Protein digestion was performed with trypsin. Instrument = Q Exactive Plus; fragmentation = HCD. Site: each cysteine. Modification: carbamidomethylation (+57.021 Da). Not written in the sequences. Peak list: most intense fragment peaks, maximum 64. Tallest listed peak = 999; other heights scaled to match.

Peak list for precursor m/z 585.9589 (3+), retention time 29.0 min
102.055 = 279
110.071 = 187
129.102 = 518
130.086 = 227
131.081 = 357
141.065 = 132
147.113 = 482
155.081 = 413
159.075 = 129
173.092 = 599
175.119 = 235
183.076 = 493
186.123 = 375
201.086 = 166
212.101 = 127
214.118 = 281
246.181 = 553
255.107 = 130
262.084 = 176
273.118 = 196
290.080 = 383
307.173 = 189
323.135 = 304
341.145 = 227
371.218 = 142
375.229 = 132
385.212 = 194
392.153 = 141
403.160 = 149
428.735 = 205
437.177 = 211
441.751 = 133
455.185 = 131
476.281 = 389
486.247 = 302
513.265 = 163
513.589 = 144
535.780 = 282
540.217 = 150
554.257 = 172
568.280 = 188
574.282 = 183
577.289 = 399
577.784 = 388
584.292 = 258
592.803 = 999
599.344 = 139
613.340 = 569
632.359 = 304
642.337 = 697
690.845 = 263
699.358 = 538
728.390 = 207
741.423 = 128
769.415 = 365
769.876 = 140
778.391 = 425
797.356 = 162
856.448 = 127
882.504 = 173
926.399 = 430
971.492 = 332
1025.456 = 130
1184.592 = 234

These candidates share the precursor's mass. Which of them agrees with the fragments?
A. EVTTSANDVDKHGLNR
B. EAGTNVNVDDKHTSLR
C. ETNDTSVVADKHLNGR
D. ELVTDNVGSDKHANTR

B, that is, EAGTNVNVDDKHTSLR.

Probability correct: 0.99
Peak identities: 102.06 (a1); 110.07 (Imm-H); 131.08 (internal GT-CO); 141.07 (internal GT-H2O); 159.08 (internal GT); 173.09 (a2); 175.12 (y1); 183.08 (b2-H2O); 186.12 (internal NV-CO); 201.09 (b2); 214.12 (internal NV); 255.11 (internal GTN-H2O); 273.12 (internal GTN); 307.17 (y5 2+); 341.15 (b4-H2O); 371.22 (y6 2+); 375.23 (y3); 428.74 (y7 2+); 455.19 (b5-H2O); 476.28 (y4); 486.25 (y8 2+); 535.78 (y9 2+); 554.26 (b6-H2O); 584.29 (y10-NH3 2+); 592.80 (y10 2+); 613.34 (y5); 642.34 (y11 2+); 690.85 (y12-NH3 2+); 699.36 (y12 2+); 769.88 (y14-NH3 2+); 778.39 (y14 2+); 971.49 (y8); 1184.59 (y10)